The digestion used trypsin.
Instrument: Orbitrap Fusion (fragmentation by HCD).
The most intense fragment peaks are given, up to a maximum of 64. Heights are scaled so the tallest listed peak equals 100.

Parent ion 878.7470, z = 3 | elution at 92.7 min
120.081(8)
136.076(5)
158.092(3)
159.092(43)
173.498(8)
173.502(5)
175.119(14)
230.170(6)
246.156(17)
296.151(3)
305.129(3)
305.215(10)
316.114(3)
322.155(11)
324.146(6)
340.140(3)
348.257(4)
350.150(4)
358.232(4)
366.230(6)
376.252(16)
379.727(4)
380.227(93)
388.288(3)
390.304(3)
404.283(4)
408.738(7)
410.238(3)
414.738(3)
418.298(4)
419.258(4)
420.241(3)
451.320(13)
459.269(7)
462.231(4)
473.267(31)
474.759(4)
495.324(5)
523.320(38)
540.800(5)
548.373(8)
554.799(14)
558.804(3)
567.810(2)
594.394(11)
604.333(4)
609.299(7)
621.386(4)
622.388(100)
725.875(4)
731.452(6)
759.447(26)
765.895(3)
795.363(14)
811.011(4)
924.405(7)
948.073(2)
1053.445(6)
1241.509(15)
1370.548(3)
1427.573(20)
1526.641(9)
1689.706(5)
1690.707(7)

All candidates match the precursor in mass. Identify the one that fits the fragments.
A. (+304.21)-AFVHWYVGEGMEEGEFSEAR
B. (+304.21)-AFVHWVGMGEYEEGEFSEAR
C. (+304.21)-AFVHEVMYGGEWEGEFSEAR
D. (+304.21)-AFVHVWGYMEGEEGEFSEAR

(+304.21)-AFVHWYVGEGMEEGEFSEAR, listed as A. Number of matched b and y ions: 21 for A, 14 for B, 11 for C and 13 for D.

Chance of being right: 0.99
Interpreted peaks: 175.119 is y1, 246.156 is y2, 462.231 is y4, 609.299 is y5, 795.363 is y7, 924.405 is y8, 1053.445 is y9, 1241.509 is y11, 1370.548 is y12, 1427.573 is y13, 1526.641 is y14, 1689.706 is y15, 376.252 is b1, 523.320 is b2, 622.388 is b3, 759.447 is b4, 380.227 is b4++, 473.267 is b5++, 554.799 is b6++, 604.333 is b7++, 725.875 is b10++, 158.092 is y1-NH3, 296.151 is y5-H2O++, 348.257 is a1, 495.324 is a2, 594.394 is a3, 731.452 is a4, 316.114 is internal EEG, 322.155 is internal WY-CO, 324.146 is internal HW, 350.150 is internal WY, 120.081 is imm F, 136.076 is imm Y, 159.092 is imm W, 305.215 is intact tag, 1690.707 is y15 isotope